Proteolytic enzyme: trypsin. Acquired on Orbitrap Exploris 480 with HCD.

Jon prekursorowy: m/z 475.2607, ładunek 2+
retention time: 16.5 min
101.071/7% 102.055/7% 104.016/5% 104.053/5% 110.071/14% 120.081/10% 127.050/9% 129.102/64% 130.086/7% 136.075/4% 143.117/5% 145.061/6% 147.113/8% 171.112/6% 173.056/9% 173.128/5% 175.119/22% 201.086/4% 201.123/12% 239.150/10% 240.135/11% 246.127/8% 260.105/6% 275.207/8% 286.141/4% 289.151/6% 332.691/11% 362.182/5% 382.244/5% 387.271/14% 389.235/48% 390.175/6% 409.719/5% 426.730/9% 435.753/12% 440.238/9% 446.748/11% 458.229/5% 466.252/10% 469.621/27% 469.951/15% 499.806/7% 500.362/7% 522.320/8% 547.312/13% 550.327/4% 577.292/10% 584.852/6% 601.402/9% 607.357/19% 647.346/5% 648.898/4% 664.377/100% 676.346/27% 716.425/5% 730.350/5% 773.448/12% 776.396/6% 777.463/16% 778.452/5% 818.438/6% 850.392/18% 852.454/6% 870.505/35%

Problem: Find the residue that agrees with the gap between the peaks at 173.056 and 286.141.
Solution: The gap comes to 113.085. The residue that fits is leucine or isoleucine (L/I), residue mass 113.084.

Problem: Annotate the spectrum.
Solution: 147.113 = y(1) +K, 275.207 = y(2) +K, 550.327 = y(4) +FQ, 607.357 = y(5) +G, 664.377 = y(6) +G, 332.691 = y(6) 2+, 777.463 = y(7) +L, 389.235 = y(7) 2+, 446.748 = y(8) 2+ +D, 173.056 = b(2) +GD, 286.141 = b(3) +L, 129.102 = y(1)-H2O, 130.086 = y(1)-NH3, 647.346 = y(6)-NH3, 145.061 = a(2), 466.252 = prec-H2O 2+, 390.175 = GGFQ internal, 101.071 = immonium Q, 120.081 = immonium F

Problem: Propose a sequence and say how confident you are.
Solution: {"GDLGGFQKK": 0.99}